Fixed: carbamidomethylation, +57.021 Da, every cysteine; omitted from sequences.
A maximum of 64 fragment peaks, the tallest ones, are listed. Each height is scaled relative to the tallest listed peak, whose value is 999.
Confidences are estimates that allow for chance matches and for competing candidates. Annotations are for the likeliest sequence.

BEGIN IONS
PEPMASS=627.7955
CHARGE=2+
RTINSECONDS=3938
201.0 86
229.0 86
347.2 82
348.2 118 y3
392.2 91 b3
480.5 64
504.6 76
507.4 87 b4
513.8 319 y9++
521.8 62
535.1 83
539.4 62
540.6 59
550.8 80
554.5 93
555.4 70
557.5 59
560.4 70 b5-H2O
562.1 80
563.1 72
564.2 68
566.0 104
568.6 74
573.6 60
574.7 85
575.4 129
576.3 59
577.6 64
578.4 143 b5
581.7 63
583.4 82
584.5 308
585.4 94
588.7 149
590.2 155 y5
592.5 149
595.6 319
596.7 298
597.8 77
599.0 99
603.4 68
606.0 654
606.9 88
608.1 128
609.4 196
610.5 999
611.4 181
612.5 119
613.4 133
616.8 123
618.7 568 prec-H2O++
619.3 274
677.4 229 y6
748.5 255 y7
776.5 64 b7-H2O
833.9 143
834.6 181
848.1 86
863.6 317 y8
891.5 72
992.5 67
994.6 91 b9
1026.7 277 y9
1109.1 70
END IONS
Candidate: DLYDASEISNK (99%)
PTMs: none | Formula: C53H83N13O22 | Mass error: -0.9 ppm | Share of listed intensity explained: 29% | Cleavages seen: 7 of 10 | Protein: Dihydrofolate synthase/folylpolyglutamate synthase (folC, Q05865) | Protein positions: 380-390 | Protein's organism: Bacillus subtilis | Stretches of unproven order: D1-L2, E7-I8, N10-K11

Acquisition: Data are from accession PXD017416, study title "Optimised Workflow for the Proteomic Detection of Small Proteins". The analysed material came from Bacillus subtilis subsp. subtilis str. 168. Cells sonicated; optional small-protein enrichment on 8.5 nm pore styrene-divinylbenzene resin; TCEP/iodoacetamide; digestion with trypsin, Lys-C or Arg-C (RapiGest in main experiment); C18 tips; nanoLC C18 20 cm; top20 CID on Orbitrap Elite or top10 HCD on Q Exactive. Experimental condition: strain: 168 trp+; material: cells; extract: Lys-C digest; method: LTQ Orbitrap Elite, CID. The peptides result from digestion with trypsin. Acquired with CID fragmentation. Fragment tolerance: 0.5 m/z.